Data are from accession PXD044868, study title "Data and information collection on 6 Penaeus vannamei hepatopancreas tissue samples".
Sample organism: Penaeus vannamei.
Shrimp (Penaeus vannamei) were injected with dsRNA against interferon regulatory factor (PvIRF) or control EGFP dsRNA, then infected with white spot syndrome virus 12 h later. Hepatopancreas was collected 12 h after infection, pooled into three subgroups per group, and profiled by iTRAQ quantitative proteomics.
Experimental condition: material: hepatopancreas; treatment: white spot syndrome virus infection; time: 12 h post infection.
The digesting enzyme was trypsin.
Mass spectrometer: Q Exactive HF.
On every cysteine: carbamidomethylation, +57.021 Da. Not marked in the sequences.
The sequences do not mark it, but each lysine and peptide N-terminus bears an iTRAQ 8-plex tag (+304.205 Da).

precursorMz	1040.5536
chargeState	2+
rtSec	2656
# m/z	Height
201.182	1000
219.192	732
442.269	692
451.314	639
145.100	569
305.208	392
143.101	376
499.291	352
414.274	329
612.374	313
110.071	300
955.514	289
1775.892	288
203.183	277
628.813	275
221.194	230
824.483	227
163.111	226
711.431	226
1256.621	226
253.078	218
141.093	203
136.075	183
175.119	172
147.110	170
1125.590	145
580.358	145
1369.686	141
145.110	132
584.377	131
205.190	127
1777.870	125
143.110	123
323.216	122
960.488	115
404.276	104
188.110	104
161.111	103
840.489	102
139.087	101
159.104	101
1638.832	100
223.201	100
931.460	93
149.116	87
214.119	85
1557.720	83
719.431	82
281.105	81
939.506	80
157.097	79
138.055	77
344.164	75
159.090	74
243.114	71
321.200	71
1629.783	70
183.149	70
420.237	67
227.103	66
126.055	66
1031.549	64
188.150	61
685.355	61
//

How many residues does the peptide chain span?
The peptide has 12 residues.

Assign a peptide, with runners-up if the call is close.
HGIVEDWDLMEK
Match probability: 99%

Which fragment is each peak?
imm(H) (110.071), imm(W) (159.090), a(1) (414.274), b(1) (442.269), y(1) (451.314), b(2) (499.291), y(2) (580.358), a(3) (584.377), b(3) (612.374), b(8)(2+) (628.813), b(9)(2+) (685.355), y(4) (824.483), b(5) (840.489), y(5) (939.506), b(6) (955.514), precursor-H2O(2+) (1031.549), y(6) (1125.590), b(8) (1256.621), b(9) (1369.686), b(11) (1629.783), y(11) (1638.832)